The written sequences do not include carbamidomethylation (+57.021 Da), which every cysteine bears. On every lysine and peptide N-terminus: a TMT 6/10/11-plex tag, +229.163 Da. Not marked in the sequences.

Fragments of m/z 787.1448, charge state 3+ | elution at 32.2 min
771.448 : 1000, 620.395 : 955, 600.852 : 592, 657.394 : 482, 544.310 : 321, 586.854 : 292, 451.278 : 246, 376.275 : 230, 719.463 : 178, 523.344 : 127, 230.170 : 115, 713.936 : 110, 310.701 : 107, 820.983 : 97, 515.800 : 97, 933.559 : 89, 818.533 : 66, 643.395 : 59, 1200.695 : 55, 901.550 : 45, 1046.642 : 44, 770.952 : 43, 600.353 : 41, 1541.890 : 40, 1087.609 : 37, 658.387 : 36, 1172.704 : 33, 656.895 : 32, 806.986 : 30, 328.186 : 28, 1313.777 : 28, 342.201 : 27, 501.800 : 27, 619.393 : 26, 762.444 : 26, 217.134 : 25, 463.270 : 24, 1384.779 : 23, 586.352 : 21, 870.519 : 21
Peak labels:
- 376.275: y1
- 523.344: y2
- 620.395: y3
- 310.701: y3^2
- 719.463: y4
- 818.533: y5
- 933.559: y6
- 1046.642: y7
- 901.550: b4
- 451.278: b4^2
- 515.800: b5^2
- 1087.609: b6
- 544.310: b6^2
- 1200.695: b7
- 600.852: b7^2
- 1313.777: b8
- 657.394: b8^2
- 713.936: b9^2
- 1541.890: b10
- 771.448: b10^2
- 820.983: b11^2
- 870.519: b12^2
- 762.444: b10-18^2
- 1172.704: a7
- 328.186: internal LDV
- 342.201: internal LLD
- 230.170: tag ion
Top hit: KAQDEGLLLDVVPFK, probability 0.99
Mods: only the fixed ones | Error: -0.2 ppm | From protein: Trifunctional enzyme subunit beta, mitochondrial (HADHB, A0A8V0YB71) | Protein positions: 274-288 | Protein's organism: Gallus gallus | Precursor neutral mass: 2358.413 Da

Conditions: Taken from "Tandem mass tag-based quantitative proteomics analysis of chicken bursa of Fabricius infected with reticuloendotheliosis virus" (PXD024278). The sample material stems from Gallus gallus. The sample: strain: specific-pathogen-free chicken; material: bursa of Fabricius; fraction: 5. The digesting enzyme was trypsin. The spectra come from Q Exactive Plus, and fragmentation was by HCD.